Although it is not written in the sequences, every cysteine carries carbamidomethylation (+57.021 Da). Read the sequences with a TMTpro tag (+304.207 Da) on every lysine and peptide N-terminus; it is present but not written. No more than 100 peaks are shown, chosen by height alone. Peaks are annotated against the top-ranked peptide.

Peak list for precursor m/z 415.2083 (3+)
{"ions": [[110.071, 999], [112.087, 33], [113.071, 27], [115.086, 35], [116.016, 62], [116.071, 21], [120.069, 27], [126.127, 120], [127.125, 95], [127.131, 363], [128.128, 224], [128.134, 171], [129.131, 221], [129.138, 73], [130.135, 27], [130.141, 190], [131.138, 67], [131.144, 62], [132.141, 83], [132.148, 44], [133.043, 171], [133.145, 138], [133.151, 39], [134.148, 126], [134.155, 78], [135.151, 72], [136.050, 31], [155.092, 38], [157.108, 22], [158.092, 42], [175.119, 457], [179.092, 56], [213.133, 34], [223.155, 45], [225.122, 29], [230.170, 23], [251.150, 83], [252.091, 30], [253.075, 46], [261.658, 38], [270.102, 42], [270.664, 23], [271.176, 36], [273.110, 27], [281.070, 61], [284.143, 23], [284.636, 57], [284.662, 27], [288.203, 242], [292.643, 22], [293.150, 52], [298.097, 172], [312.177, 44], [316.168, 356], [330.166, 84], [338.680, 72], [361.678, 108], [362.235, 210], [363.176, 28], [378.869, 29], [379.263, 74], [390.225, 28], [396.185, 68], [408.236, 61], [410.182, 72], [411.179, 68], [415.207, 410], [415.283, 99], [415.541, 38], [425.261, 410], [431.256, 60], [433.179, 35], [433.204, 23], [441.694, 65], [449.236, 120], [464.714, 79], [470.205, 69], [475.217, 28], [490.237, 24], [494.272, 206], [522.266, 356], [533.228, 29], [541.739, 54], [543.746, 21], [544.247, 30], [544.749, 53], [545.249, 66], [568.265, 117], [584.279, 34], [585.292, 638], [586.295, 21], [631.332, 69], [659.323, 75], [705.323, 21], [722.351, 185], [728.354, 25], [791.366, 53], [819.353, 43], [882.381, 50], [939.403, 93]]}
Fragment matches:
m/z 110.071: imm H
m/z 585.292: y4
m/z 415.207: p 3+
m/z 127.131: tag reporter
m/z 522.266: b2
m/z 128.128: tag reporter
m/z 129.131: tag reporter
m/z 362.235: b1
m/z 494.272: a2
m/z 130.141: tag reporter
m/z 722.351: y5
m/z 298.097: internal CH
m/z 128.134: tag reporter
m/z 133.043: imm C(cam)
m/z 133.145: tag reporter
m/z 134.148: tag reporter
m/z 126.127: tag reporter
m/z 568.265: y4-NH3
m/z 361.678: y5 2+
m/z 127.125: tag reporter
m/z 330.166: b3 2+
m/z 251.150: internal HL
m/z 132.141: tag reporter
m/z 134.155: tag reporter
m/z 659.323: b3
m/z 129.138: tag reporter
m/z 135.151: tag reporter
m/z 631.332: a3
m/z 411.179: y3-H2O
m/z 131.138: tag reporter
m/z 441.694: y6 2+
m/z 131.144: tag reporter
m/z 284.636: y4-NH3 2+
m/z 293.150: y4 2+
m/z 882.381: y6
m/z 223.155: internal HL-CO
m/z 132.148: tag reporter
m/z 270.102: internal CH-CO
m/z 133.151: tag reporter
m/z 415.541: p 3+ M+1
m/z 433.179: y6-NH3 2+
m/z 112.087: imm R-NH3
m/z 130.135: tag reporter
m/z 586.295: y4 M+1
m/z 705.323: y5-NH3
Candidate: GCHRHLC (tentative, 55%)
Neutral mass: 1242.603 Da

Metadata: The analysed material came from Homo sapiens. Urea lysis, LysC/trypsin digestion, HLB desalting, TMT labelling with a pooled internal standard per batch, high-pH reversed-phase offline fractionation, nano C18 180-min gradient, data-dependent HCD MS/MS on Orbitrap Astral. Conditions of this sample: run type: fraction series; material: spinal cord tissue; extract: high-pH reversed-phase peptide fraction; fraction: 60. Digestion was done with trypsin. The mass spectrometer used was Orbitrap Astral, with HCD as the fragmentation method.